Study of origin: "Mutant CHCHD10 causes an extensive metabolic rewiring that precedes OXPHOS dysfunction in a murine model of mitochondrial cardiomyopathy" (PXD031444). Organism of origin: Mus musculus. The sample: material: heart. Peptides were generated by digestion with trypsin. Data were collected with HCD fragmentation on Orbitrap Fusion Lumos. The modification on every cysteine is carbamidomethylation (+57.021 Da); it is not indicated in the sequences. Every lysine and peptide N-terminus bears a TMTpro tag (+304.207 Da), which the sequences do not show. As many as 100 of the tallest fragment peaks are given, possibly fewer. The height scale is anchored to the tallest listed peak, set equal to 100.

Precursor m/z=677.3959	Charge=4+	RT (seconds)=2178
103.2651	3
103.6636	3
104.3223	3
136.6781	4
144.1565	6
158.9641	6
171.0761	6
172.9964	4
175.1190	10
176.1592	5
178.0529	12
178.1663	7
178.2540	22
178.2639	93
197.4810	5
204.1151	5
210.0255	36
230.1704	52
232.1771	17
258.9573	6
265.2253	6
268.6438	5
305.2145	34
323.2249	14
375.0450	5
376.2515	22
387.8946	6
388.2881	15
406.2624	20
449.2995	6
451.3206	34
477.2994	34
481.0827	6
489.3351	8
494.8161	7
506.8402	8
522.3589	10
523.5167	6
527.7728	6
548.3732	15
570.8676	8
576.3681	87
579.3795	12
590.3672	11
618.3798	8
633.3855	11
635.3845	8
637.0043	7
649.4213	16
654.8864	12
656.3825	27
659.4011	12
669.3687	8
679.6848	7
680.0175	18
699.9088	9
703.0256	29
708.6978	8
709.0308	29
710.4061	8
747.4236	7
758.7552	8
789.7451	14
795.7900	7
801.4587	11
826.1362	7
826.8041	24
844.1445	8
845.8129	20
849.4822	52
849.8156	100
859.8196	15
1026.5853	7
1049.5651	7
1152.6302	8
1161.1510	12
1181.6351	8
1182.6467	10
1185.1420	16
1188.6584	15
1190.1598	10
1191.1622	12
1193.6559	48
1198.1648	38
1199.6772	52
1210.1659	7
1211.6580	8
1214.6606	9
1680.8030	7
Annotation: 451.3206 = y1, 305.2145 = cleaved tag, 376.2515 = b1, 579.3795 = y2, 654.8864 = b6^2+, 590.3672 = b5^2+, 699.9088 = y6^2+, 710.4061 = b7-18^2+, 635.3845 = y5^2+, 618.3798 = b3, 570.8676 = y4^2+, 489.3351 = b2
Top hit: ALEKEEEEEKQK
Est. probability: 90%
Also possible: none close
Elemental formula: C94[13C]28H204N20[15N]8O38
Taxon: Mus musculus